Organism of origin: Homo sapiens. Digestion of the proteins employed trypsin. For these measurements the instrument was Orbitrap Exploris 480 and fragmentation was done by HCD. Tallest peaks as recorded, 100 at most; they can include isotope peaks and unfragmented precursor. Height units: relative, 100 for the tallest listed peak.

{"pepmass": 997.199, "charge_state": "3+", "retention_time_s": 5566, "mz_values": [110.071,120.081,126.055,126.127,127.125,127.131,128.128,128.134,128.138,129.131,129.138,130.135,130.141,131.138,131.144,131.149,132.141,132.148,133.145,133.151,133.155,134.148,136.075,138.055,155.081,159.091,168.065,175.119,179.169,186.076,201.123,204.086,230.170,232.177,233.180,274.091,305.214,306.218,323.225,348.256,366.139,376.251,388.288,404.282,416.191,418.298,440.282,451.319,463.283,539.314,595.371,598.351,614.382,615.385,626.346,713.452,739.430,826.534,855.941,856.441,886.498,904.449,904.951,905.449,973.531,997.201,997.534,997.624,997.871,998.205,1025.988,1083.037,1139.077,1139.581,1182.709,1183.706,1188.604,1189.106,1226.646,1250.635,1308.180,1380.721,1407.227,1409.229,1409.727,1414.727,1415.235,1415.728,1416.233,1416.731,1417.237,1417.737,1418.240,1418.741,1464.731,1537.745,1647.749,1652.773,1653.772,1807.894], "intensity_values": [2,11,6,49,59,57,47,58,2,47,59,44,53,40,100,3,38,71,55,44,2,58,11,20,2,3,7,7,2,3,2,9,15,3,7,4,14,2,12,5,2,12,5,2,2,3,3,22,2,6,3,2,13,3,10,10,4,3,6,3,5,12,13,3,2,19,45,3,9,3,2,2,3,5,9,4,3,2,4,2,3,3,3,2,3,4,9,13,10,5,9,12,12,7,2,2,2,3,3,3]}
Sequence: [TMTpro]-AYSLFSYNTQGRDNELLVYK[TMTpro] (prob. 99%)
Modifications: a TMTpro tag on the N-terminus and a TMTpro tag on K20
Formula: C124[13C]14H211N29[15N]4O40
Theoretical neutral mass: 2988.5842 Da
Explained intensity: 82%
Cleavages seen: 13 of 19
Protein match: Serum amyloid P-component (APCS, P02743)
Taxon: Homo sapiens
Identified fragments: 120.081 -> imm. F, 126.127 -> reporter ion, 127.125 -> reporter ion, 127.131 -> reporter ion, 128.128 -> reporter ion, 128.134 -> reporter ion, 128.138 -> reporter ion, 129.131 -> reporter ion, 129.138 -> reporter ion, 130.135 -> reporter ion, 130.141 -> reporter ion, 131.138 -> reporter ion, 131.144 -> reporter ion, 131.149 -> reporter ion, 132.141 -> reporter ion, 132.148 -> reporter ion, 133.145 -> reporter ion, 133.151 -> reporter ion, 133.155 -> reporter ion, 134.148 -> reporter ion, 136.075 -> imm. Y, 201.123 -> SL internal, 305.214 -> tag ion, 306.218 -> tag ion iso1, 348.256 -> a1, 376.251 -> b1, 451.319 -> y1, 539.314 -> b2, 598.351 -> a3, 614.382 -> y2, 615.385 -> y2 iso1, 626.346 -> b3, 713.452 -> y3, 739.430 -> b4, 826.534 -> y4, 886.498 -> b5, 904.449 -> b13²⁺, 904.951 -> b13²⁺ iso1, 905.449 -> b13²⁺ iso2, 973.531 -> b6, 997.201 -> prec³⁺, 997.534 -> prec³⁺ iso1, 997.871 -> prec³⁺ iso2, 998.205 -> prec³⁺ iso3, 1025.988 -> b15²⁺, 1139.077 -> b17²⁺, 1139.581 -> b17²⁺ iso1, 1182.709 -> y7, 1183.706 -> y7 iso1, 1188.604 -> b18²⁺, 1189.106 -> b18²⁺ iso1, 1250.635 -> b8, 1807.894 -> b13